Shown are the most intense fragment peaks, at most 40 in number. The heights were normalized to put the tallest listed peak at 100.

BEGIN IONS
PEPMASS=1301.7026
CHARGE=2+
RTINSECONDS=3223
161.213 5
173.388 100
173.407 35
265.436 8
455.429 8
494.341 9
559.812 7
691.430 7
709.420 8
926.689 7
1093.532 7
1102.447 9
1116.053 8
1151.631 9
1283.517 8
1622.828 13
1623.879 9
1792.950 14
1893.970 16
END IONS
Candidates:
  SQPVALITGITGQDGSYLAELLLDK, toss-up, 60%
Measured neutral mass: 2601.391 Da
Matched peaks:
mz,ion
1893.970,y18
1792.950,y17
1622.828,y15
709.420,b7

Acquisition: Organism(s): Ferrimicrobium acidiphilum DSM 19497. Recorded for this sample: run type: fraction series; strain: DSM 19497; material: cells; fraction: basic reverse phase fraction 03. Digestion protease: trypsin. Acquired on Orbitrap Fusion with HCD.